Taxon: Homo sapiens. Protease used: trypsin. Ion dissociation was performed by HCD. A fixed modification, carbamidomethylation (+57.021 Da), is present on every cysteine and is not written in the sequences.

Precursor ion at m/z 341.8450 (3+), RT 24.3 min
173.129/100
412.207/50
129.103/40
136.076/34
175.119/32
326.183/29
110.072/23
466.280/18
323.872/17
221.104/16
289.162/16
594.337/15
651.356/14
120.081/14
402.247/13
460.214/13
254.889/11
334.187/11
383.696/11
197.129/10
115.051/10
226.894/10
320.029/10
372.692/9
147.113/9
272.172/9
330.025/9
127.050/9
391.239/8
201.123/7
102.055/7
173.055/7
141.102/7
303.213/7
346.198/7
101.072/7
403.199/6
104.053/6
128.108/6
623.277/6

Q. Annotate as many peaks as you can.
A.
| m/z | ion |
|---|---|
| 175.119 | y1 |
| 303.213 | y2 |
| 466.280 | y3 |
| 594.337 | y4 |
| 651.356 | y5 |
| 326.183 | y5++ |
| 383.696 | y6++ |
| 412.207 | y7++ |
| 201.123 | b2 |
| 289.162 | y4-NH3++ |
| 403.199 | y7-H2O++ |
| 173.129 | a2 |
| 173.055 | internal GD |
| 101.072 | immonium Q |
| 136.076 | immonium Y |

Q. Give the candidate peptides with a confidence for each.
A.
#1 SIGDGQYKR | 99%